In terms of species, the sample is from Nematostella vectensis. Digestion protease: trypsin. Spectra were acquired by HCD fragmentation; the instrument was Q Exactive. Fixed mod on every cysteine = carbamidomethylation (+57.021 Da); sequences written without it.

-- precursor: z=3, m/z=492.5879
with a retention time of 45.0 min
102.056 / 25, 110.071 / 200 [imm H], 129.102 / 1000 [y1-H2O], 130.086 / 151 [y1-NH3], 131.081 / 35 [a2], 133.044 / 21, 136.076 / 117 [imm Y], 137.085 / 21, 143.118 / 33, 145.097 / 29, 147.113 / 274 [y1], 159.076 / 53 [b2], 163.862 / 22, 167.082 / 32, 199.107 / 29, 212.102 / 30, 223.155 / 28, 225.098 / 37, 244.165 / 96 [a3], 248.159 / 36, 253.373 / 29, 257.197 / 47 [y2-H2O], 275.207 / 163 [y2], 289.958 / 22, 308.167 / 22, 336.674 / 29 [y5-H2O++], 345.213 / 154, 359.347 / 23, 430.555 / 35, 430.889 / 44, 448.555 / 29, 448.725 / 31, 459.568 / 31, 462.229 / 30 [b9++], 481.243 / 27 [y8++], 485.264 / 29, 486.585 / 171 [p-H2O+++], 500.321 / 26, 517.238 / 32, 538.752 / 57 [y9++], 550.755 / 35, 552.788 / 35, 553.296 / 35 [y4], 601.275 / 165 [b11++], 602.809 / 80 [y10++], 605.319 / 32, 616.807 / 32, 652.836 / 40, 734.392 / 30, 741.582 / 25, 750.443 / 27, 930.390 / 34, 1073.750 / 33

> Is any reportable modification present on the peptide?
Yes. The peptide carries the following: deamidation on N5.

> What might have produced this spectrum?
#1 TGLKN[Deamidated]GVDHYDKK 95%

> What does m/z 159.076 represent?
That's b2 at m/z 159.076, in other words the first 2 residues (TG), charge 1+.